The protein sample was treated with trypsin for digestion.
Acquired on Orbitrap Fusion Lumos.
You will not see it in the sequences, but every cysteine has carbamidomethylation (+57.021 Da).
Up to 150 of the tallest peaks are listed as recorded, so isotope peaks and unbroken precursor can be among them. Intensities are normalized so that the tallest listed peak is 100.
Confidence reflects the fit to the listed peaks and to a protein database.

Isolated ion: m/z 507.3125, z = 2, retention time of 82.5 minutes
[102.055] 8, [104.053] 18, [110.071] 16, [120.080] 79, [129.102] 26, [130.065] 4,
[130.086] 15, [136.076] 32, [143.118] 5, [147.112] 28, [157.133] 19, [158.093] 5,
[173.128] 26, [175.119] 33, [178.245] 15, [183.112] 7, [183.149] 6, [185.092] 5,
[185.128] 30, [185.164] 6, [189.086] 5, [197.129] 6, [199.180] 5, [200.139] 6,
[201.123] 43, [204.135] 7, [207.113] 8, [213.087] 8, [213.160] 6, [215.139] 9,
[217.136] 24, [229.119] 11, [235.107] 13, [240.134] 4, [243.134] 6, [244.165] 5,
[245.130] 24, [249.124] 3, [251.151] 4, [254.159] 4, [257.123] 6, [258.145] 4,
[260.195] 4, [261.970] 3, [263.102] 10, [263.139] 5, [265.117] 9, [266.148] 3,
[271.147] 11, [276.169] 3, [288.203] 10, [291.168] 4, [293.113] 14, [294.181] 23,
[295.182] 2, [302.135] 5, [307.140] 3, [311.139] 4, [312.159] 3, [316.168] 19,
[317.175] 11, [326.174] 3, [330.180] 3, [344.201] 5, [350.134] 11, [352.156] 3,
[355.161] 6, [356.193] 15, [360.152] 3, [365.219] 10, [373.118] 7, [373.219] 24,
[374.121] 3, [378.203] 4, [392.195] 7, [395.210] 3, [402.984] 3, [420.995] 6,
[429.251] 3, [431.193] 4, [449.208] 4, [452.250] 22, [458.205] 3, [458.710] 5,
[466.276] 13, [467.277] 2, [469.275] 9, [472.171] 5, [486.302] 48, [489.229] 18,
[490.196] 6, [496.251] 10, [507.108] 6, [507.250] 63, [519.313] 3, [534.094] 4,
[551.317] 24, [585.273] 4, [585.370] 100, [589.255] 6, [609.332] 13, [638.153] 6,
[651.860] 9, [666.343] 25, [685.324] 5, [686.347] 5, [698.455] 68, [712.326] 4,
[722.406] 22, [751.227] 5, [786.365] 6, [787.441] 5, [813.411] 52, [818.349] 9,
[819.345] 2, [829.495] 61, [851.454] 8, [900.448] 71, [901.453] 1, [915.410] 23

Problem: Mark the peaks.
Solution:
M immonium 104.053
a2+ 157.133
y1-NH3+ 158.093
y1+ 175.119
b2+ 185.128
y2+ 276.169
b3+ 316.168
internal MLV 344.201
y3-NH3+ 356.193
y3+ 373.219
b4+ 429.251
y4-NH3+ 469.275
y4+ 486.302
y5+ 585.370
y6+ 698.455
y7+ 829.495

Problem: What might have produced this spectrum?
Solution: LAMLVLPTR (confidence 99%)
Likely co-fragmented peptide: ISFDVSAFK, 2+, precursor 507.27. Ions: y1+ 147.112, b2+ 201.123, y2+ 294.181, y3+ 365.219, y4+ 452.250, y5+ 551.317, y6+ 666.343, y7+ 813.411, y8+ 900.448